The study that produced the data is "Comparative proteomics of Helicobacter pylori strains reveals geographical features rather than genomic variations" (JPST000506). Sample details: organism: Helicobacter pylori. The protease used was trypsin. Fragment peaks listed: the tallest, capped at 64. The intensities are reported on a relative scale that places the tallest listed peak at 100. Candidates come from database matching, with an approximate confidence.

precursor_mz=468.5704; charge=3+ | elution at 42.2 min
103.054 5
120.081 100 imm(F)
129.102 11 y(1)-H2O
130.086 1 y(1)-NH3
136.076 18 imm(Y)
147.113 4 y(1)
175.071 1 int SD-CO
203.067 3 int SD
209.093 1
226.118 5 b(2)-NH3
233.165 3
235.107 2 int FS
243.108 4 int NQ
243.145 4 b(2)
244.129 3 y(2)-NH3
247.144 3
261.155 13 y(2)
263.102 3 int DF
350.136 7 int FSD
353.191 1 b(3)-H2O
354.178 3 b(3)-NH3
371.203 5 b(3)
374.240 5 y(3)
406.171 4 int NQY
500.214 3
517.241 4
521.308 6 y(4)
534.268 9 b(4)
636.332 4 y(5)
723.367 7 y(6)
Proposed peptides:
  KNQYFSDFINK (0.99)
Modifications: none; Molecular formula: C65H94N16O19; Precursor mass error: +0.9 ppm; Share of listed intensity explained: 92%; Bonds covered: 9 of 10